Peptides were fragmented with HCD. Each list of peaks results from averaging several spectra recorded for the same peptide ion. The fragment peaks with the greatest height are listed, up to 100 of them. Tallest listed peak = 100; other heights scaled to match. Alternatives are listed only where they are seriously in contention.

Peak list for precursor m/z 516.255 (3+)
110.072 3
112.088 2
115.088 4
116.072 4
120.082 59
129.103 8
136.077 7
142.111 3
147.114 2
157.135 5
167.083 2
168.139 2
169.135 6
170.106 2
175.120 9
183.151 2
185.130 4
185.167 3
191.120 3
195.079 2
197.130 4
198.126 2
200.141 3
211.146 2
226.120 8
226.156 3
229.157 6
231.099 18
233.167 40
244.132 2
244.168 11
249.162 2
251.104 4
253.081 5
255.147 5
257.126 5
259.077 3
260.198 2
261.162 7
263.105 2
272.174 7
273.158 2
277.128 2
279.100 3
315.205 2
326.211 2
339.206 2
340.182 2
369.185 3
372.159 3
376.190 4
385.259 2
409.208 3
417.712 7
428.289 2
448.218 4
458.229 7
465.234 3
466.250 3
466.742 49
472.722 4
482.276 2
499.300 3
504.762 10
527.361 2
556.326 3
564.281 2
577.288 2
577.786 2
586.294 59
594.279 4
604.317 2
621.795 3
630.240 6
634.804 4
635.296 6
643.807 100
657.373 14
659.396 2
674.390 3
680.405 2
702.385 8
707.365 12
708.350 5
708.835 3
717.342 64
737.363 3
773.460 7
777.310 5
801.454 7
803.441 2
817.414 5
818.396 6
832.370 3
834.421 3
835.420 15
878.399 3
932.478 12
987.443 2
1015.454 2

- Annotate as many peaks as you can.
  y1 +R at 175.120, y2 +P at 272.174, y3 +L at 385.259, y4 +N at 499.300, y5 +G at 556.326, y6 +T at 657.373, y8 2+ +TD[Cation:Na] at 448.218, y9 2+ +L at 504.762, y10 2+ +Y at 586.294, y11 2+ +D at 643.807, y12 2+ +F at 717.342, b2 +LF at 261.162, b3 +D at 376.190, y2-NH3 at 255.147, y4-NH3 at 482.276, y8-NH3 at 878.399, y10-H2O 2+ at 577.288, y10-NH3 2+ at 577.786, y11-H2O 2+ at 634.804, y11-NH3 2+ at 635.296, y12-NH3 2+ at 708.835, a2 at 233.167, internal-LP-CO at 183.151, internal-LP at 211.146, internal-DY-CO at 251.104, internal-FD at 263.105, internal-DY at 279.100, immonium R-NH3 at 112.088, immonium F at 120.082, immonium Y at 136.077

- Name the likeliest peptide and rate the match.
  {"LFDYLTDTGNLPR, carrying a sodium ion in place of a proton (+21.982 Da) at an undetermined site": "confident, 99%"}

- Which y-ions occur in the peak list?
  y1, y2, y3, y4, y5, y6, y8, y9, y10, y11 and y12.

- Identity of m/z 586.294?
  m/z 586.294 is due to y10 2+, that is, the last 10 residues (YLTDTGNLPR), charge 2+.